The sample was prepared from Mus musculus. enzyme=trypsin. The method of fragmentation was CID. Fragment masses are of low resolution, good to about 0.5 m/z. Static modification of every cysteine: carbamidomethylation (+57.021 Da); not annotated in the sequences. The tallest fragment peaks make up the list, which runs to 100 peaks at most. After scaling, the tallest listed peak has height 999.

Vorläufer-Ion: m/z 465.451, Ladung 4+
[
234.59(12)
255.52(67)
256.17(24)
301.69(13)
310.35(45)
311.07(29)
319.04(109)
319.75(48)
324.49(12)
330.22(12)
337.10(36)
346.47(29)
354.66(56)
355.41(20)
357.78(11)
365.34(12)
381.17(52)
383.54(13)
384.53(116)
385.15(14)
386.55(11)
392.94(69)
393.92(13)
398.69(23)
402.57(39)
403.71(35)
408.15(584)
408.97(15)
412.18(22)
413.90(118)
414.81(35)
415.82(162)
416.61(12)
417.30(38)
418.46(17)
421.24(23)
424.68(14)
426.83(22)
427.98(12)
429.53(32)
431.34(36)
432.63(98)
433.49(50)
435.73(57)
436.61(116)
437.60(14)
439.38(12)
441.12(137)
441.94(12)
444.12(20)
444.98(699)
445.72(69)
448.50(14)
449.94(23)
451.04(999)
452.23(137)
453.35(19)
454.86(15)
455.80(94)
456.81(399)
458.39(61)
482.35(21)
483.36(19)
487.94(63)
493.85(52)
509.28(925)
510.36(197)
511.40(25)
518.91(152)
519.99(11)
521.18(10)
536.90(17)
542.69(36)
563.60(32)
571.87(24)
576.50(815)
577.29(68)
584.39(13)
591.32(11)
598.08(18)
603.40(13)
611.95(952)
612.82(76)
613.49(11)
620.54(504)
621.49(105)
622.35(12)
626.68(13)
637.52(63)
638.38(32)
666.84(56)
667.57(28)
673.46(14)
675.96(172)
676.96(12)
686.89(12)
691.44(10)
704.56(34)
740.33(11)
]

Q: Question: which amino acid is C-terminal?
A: Lysine, written K.

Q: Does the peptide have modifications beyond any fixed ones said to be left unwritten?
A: Yes, specifically phosphorylation on S4 and oxidation on M15.

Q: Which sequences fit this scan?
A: KRHS[Phospho]GDFGADAQGAM[Oxidation]SK
Confidence: fairly confident, 90%
Competing matches: none close

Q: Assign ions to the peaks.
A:
451.04	b12+++
611.95	b11++
509.28	y5
576.50	b10++
408.15	b11+++
510.36	y5 13C
675.96	b12++
518.91	b9++
441.12	precursor-H3PO4++++
384.53	b10+++

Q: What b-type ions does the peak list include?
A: b9, b10, b11 and b12.

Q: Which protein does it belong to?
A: Myoglobin (Mb, P04247), residues 118 to 134.